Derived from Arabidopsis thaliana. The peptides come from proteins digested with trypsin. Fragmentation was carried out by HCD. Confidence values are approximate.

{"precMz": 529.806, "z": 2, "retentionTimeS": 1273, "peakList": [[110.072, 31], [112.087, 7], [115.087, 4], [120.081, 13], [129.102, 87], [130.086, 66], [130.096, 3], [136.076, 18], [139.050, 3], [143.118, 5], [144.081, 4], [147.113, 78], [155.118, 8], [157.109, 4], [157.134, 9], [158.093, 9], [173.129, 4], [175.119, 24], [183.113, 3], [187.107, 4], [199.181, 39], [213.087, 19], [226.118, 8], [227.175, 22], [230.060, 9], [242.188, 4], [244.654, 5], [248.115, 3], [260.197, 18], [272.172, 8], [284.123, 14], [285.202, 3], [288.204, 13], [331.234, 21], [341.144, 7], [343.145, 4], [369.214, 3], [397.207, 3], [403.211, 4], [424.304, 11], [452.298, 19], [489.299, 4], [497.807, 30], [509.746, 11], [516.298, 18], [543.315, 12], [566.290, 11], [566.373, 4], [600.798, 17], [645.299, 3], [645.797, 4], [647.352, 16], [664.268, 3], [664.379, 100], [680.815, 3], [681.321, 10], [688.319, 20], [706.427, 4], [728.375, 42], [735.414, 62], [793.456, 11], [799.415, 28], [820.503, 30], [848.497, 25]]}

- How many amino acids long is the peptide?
  Residues: 9.

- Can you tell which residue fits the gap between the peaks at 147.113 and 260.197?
  The residue matching the gap of 113.084 is leucine or isoleucine (L/I), residue mass 113.084.

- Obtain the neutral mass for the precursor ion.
  Neutral mass: 1057.597 Da; formula: (m/z − 1.00728) × 2.

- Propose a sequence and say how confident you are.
  RM(+15.99)VIPDALK
Confidence: almost certain, 98%
Not ruled out: -

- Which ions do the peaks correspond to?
  immonium R-NH3 at 112.087, y(1)-H2O+ at 129.102, y(1)-NH3+ at 130.086, y(1)+ at 147.113, y(2)-H2O+ at 242.188, y(2)+ at 260.197, internal PDA at 284.123, y(3)+ at 331.234, internal IPDA at 397.207, b(3)+ at 403.211, b(4)-CH4SO+ at 452.298, prec-CH4SO++ at 497.807, b(4)+ at 516.298, y(5)+ at 543.315, b(6)-CH4SO+ at 664.379, b(6)+ at 728.375, b(7)-CH4SO+ at 735.414, b(7)+ at 799.415, b(8)-CH4SO+ at 848.497

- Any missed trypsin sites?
  The count is 1, after R1.

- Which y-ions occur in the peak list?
  y1, y2, y3 and y5.

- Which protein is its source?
  Large ribosomal subunit protein uL13y (RPL13AB, Q9LRX8), residues 122 to 130 (shared; other genes: 4).

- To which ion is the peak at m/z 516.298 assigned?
  m/z 516.298 is b(4)+: the first 4 residues (RMVI), charge 1+.